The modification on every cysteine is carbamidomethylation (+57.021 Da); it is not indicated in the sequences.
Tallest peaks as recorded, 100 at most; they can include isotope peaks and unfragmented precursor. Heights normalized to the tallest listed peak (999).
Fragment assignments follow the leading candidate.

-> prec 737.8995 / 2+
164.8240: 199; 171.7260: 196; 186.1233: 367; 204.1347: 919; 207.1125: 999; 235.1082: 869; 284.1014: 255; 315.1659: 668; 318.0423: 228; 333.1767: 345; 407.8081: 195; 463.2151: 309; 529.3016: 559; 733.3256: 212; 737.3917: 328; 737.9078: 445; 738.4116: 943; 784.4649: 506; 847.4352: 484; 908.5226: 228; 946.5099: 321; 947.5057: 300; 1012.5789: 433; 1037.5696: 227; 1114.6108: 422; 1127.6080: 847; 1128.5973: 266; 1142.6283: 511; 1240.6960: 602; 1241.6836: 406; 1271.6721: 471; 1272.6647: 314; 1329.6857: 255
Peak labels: {"204.1347": "y2 +GK", "333.1767": "y3 +E", "529.3016": "y5 +PV", "784.4649": "y7 +RV", "1012.5789": "y9 +ID", "1127.6080": "y10 +D", "1240.6960": "y11 +L", "235.1082": "b2 +YA", "463.2151": "b4 +LD", "847.4352": "b7 +IDR", "946.5099": "b8 +V", "1142.6283": "b10 +PV", "1271.6721": "b11 +E", "186.1233": "y2-H2O", "315.1659": "y3-H2O", "207.1125": "a2", "947.5057": "b8+i", "1272.6647": "b11+i"}
Putative IDs:
#1 YALDIDRVPVEGK, probability 99%
Modified residues: none
Calculated monoisotopic mass: 1473.7827 Da
Mass error: +1.2 ppm
Intensity explained: 67%
Source protein: Phospholipid-binding protein (ybhB, Q1LRC1)
Taxon: Cupriavidus metallidurans
Measured neutral mass: 1473.784 Da
Peptide ends: one end was not made by the enzyme

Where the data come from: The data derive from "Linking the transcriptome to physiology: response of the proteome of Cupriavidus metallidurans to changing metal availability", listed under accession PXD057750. Organism of origin: Cupriavidus metallidurans CH34. Conditions of this sample: medium: Tris-buffered mineral salt medium with sodium gluconate. Protein cleavage by trypsin. Fragment spectra were generated by HCD and measured on Orbitrap Exploris 480.